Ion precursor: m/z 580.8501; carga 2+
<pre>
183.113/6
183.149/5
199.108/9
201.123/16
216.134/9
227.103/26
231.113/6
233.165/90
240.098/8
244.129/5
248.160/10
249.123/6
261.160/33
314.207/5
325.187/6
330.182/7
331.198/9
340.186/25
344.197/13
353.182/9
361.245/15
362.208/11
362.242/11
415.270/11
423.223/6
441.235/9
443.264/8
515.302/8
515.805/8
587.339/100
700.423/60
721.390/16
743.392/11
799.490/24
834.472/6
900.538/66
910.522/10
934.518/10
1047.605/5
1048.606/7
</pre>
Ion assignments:
183.113 internal TV-H2O
199.108 internal PE-CO
201.123 internal TV
227.103 internal PE
231.113 internal FT-H2O
233.165 a2+
248.160 y2+
249.123 internal FT
261.160 b2+
314.207 internal TVL
340.186 internal LPE
344.197 b3-H2O+
361.245 y3+
362.208 b3+
441.235 internal PELT
443.264 b4-H2O+
515.302 y9-H2O++
515.805 y9-H2O++ M+1
587.339 y5+
700.423 y6+
799.490 y7+
900.538 y8+
1047.605 y9+
Top hit: LFTVLPELTK
Chance of being right: 0.99
Monoisotopic mass: 1159.6853 Da | Precursor error: +0.3 ppm | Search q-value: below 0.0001 | Protein: Sulfate transporter family protein (CT0714, Q8KEH5) | Position in protein: 44-53 | Neutral mass: 1159.686 Da | Order taken from the database: P6-E7, T9-K10
Another precursor seems to contribute: KDVTIADYLDMISKK, 3+, precursor 580.65. Ions: b2+ 244.129, y3+ 362.242, y6+ 721.390, b7+ 743.392, y7+ 834.472

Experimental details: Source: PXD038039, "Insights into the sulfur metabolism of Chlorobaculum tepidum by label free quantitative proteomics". The sample derives from Chlorobaculum tepidum TLS. Experimental condition: material: whole cell lysate; time: 20 hours post incubation. Proteolysis: trypsin. Fragmentation used: HCD.